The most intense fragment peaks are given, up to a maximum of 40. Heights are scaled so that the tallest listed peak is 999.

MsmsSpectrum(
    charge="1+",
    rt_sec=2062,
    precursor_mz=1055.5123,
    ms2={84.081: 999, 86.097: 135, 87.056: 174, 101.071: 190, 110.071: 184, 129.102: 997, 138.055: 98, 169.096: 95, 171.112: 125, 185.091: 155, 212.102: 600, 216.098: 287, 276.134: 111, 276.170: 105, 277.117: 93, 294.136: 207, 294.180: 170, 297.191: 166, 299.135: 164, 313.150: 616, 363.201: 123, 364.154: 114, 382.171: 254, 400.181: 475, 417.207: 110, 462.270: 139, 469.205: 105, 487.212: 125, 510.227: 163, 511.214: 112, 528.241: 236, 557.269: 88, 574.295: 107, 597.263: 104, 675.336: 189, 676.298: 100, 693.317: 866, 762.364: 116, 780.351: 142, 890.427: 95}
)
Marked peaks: y6 = 693.32, y7 +S = 780.35, b2 +KF = 276.17, b3 +S = 363.20, b5 +PN = 574.30, b6 +T = 675.34, b7 +S = 762.36, b8 +Q = 890.43, y2-H2O = 276.13, y6-NH3 = 676.30, b5-NH3 = 557.27, internal SPN = 299.14, internal PNT = 313.15, internal SPNT = 400.18, internal PNTSQ = 528.24, immonium K-NH3 = 84.08, immonium N = 87.06, immonium Q = 101.07
Hits: {"KFSPNTSQF": "99%"}
PTMs: none | Theoretical neutral mass: 1054.5084 Da | Order not fixed by the main ion series: K1-F2, P4-N5

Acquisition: The sample derives from Homo sapiens. HLA class I complexes immunoprecipitated from cells with W6/32 antibody; bound peptides eluted and analysed by LC-MS/MS on a Q Exactive. Enzyme field: none; sample not digested. Source instrument: Q Exactive.